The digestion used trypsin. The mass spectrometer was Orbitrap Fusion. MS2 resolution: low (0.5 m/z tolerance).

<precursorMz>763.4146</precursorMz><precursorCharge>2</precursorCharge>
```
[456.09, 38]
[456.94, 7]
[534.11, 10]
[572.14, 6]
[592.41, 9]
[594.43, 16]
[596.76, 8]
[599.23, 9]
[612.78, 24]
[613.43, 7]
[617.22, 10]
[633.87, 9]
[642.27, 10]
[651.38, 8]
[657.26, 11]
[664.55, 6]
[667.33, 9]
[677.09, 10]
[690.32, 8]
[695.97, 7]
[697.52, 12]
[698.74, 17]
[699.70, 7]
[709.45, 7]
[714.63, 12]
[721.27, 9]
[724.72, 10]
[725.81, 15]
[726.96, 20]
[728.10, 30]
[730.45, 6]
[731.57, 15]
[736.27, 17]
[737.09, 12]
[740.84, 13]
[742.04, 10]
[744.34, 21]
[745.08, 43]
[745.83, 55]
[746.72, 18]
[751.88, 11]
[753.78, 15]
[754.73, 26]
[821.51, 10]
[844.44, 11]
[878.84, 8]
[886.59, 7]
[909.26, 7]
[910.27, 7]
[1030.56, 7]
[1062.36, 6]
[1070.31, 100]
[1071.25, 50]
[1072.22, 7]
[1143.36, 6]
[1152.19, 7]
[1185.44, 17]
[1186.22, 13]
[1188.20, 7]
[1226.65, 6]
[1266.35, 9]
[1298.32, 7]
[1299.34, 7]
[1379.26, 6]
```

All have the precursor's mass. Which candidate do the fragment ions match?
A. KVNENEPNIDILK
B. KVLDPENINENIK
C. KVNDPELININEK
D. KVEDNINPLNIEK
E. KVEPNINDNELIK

Choice B (KVLDPENINENIK). b and y ions that find a matching peak: 8 for A, 14 for B, 9 for C, 6 for D and 10 for E.

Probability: 0.99
Assignments: y9 1070.31, y9 isotope 1071.25, b4 456.09, y10 1185.44, y7 844.44, y5 617.22, b11++ 633.87, y5-H2O 599.23, b11 1266.35, b12++ or y12-H2O++ 690.32, y11 1298.32, y11 isotope 1299.34, b4 isotope 456.94, b8 909.26, y6 730.45